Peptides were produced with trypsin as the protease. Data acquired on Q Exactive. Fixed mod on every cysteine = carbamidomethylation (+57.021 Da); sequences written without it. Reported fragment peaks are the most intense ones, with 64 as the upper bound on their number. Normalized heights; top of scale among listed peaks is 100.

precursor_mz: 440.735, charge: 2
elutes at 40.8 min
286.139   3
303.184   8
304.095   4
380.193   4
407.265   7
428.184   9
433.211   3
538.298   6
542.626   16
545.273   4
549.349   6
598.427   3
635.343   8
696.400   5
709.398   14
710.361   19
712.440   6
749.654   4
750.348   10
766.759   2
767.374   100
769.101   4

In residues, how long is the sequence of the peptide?
A total of 8 residues.

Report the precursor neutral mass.
879.455 Da. Working: subtract the proton mass 1.00728 from the m/z, then multiply by 2.

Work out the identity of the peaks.
286.139 (b3), 304.095 (int(DGM)), 407.265 (y3), 750.348 (y7-NH3), 767.374 (y7)

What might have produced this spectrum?
1) LGDGMFLK (confident, 99%)

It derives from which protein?
Isopropylmalate dehydrogenase-like domain-containing protein (CHLRE_17g728800v5, A8J6V1), residues 224 to 231.

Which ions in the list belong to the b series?
b3.

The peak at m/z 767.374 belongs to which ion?
The m/z 767.374 peak is y7, meaning the last 7 residues (GDGMFLK), charge 1+.